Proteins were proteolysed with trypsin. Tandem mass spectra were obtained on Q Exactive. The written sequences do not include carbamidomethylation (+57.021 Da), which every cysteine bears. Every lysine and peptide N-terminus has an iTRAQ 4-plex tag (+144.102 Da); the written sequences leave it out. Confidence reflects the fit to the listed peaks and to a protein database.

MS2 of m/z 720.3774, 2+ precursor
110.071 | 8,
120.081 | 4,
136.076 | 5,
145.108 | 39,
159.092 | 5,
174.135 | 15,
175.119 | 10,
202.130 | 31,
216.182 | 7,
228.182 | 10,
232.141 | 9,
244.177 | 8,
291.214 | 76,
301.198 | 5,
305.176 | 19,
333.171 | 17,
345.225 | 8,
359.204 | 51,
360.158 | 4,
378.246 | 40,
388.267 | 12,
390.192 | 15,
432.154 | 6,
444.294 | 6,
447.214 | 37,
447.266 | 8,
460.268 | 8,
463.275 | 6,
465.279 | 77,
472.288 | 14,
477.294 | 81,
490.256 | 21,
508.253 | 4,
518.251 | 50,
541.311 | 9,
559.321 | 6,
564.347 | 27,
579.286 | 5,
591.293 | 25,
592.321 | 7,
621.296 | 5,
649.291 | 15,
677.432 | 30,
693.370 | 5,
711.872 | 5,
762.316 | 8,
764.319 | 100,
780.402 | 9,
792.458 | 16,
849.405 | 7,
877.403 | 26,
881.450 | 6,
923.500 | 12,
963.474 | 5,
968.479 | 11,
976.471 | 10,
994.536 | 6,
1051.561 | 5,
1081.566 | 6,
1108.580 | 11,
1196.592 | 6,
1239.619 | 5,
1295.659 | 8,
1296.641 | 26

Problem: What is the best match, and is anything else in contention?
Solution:
1. VDLSTSTDWK (90%)

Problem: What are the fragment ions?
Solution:
| m/z | ion |
|---|---|
| 145.11 | cleaved tag |
| 159.09 | W immonium |
| 216.18 | a1 |
| 244.18 | b1 |
| 291.21 | y1 |
| 359.20 | b2 |
| 444.29 | a3 |
| 460.27 | y2-NH3 |
| 472.29 | b3 |
| 477.29 | y2 |
| 541.31 | b4-H2O |
| 559.32 | b4 |
| 592.32 | y3 |
| 693.37 | y4 |
| 711.87 | prec-NH3²⁺ |
| 780.40 | y5 |
| 881.45 | y6 |
| 963.47 | b8 |
| 968.48 | y7 |
| 1081.57 | y8 |
| 1196.59 | y9 |